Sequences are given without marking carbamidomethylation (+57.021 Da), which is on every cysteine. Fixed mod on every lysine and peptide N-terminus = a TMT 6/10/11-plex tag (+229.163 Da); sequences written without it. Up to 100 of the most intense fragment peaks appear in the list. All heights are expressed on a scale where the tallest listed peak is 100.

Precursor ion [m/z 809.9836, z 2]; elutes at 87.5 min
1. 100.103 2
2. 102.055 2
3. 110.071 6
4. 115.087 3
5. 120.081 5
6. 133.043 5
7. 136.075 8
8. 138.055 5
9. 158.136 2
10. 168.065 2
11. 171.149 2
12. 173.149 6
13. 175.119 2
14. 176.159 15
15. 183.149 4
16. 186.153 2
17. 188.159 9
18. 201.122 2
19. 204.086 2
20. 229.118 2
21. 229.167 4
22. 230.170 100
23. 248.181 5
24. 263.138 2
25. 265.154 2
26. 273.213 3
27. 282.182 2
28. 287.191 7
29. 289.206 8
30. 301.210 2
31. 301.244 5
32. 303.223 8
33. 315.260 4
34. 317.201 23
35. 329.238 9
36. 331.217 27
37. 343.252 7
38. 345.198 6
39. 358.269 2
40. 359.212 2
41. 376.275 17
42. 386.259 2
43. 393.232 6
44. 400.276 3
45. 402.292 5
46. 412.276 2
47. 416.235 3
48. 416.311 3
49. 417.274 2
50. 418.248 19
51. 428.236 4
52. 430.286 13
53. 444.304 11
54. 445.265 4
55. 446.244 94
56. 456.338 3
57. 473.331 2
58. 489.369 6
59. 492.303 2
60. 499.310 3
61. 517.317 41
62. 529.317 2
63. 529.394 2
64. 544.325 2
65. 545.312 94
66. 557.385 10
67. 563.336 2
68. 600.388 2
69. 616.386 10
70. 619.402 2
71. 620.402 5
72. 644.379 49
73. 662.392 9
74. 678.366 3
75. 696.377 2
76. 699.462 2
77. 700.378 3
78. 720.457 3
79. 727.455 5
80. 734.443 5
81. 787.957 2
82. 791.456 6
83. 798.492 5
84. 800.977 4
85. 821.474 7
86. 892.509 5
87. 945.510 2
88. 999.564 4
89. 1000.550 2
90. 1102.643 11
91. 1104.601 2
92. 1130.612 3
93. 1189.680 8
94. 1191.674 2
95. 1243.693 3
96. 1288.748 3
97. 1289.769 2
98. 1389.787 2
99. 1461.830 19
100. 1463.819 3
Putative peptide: TVSPLASNMLK
Confidence: 99%
Modified residues: only the fixed ones
Calculated mass: 1617.9530 Da
Precursor mass error: -0.2 ppm
Bond coverage: 9 of 10
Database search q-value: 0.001
Order taken from the database: P4-L5
Ion assignments: 230.170: tag ion, 282.182: int. PLA, 303.223: a1, 331.217: b1, 376.275: y1, 402.292: a2, 412.276: b2-H2O, 430.286: b2, 499.310: b3-H2O, 517.317: b3, 620.402: y3, 699.462: a5, 727.455: b5, 734.443: y4, 798.492: b6, 800.977: parent-H2O(2+), 821.474: y5, 892.509: y6, 999.564: b8, 1102.643: y8, 1130.612: b9, 1189.680: y9, 1243.693: b10, 1288.748: y10

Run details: The sample was prepared from Equus caballus. Recorded for this sample: material: saliva; mixed conditions: acute abdominal disease and healthy horses with pooled internal standard. The proteins were cleaved with trypsin. The instrument in this experiment was Q Exactive Plus.